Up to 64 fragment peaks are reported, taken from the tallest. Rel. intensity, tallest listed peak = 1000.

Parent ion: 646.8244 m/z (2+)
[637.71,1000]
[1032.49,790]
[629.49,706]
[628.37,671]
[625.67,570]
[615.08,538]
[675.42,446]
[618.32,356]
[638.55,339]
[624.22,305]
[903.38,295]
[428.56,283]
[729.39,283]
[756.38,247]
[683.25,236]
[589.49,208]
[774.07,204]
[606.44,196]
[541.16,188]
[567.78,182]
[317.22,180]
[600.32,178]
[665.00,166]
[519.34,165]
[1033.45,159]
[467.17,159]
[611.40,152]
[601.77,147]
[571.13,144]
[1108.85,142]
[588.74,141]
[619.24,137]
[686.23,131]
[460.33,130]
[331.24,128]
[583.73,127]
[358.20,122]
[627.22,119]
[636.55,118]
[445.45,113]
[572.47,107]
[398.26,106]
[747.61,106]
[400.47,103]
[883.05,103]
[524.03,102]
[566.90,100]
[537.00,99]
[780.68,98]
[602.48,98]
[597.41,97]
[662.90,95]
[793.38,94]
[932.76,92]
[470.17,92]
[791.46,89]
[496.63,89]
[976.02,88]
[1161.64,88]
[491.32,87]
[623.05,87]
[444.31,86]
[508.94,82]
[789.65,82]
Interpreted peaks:
- y3 +GLK, 317.22
- y6 +ETQ, 675.42
- y8 +EV, 903.38
- y9 +E, 1032.49
- b4, 519.34
- b5 +V, 618.32
- y7-H2O, 756.38
- b5-H2O, 600.32
- b6-H2O, 729.39
- a4, 491.32
- precursor-H2O 2+, 637.71
- b5 iso1, 619.24
Best hit: LM[Oxidation]EEVETQGLK 99%
Molecular formula: C54H93N13O21S
Theoretical neutral mass: 1291.6330 Da
Precursor mass error: +1.0 ppm
Explained intensity: 32%
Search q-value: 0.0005
Species: Eubacterium maltosivorans

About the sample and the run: In terms of species, the sample is from Eubacterium maltosivorans. Conditions of this sample: material: cells; time: late exponential phase. The enzyme used for digestion was trypsin. Instrument and fragmentation method: LTQ Orbitrap, CID. MS2 resolution: low (0.5 m/z tolerance).